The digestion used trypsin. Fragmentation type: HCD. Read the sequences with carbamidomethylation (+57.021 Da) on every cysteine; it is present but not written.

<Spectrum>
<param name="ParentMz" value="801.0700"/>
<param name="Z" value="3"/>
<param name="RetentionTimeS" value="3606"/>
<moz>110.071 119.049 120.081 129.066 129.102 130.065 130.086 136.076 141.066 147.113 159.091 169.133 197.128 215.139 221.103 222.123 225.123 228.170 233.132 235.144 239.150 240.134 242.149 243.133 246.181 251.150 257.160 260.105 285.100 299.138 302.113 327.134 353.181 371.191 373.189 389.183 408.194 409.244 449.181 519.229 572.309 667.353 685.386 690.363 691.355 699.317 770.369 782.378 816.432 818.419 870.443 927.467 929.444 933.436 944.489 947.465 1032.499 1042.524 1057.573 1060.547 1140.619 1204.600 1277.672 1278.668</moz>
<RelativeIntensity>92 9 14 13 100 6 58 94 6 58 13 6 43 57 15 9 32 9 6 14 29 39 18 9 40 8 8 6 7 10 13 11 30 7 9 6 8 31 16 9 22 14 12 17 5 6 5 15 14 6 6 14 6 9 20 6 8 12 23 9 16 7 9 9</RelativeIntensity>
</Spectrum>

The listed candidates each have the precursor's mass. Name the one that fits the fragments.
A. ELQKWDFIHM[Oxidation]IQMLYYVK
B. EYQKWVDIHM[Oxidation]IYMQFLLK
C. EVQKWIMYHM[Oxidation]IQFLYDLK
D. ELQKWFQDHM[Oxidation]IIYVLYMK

Candidate A, ELQKWDFIHM[Oxidation]IQMLYYVK.

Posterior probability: 99%
Matched peaks: 129.102 (y1-H2O), 136.076 (imm(Y)), 110.071 (imm(H)), 130.086 (y1-NH3), 147.113 (y1), 215.139 (a2), 246.181 (y2), 225.123 (b2-H2O), 409.244 (y3), 353.181 (b3-H2O), 1057.573 (y8), 572.309 (y4), 944.489 (y7), 242.149 (int LQ), 449.181 (int WDF), 782.378 (b6-H2O), 667.353 (b5-H2O), 816.432 (y6), 120.081 (imm(F)), 927.467 (y7-NH3), 302.113 (int WD), 159.091 (imm(W)), 685.386 (y5), 327.134 (int YY), 299.138 (int YY-CO), 228.170 (y2-H2O), 373.189 (int IQM), 1278.668 (y10-CH4SO M+1), 1277.672 (y10-CH4SO), 1060.547 (b8), 243.133 (b2), 257.160 (int QK), 408.194 (int MLY), 251.150 (int IH), 371.191 (b3), 1204.600 (y9), 285.100 (int HM[Oxidation]), 929.444 (b7-H2O), 260.105 (int QM), 947.465 (b7), 389.183 (int M[Oxidation]IQ)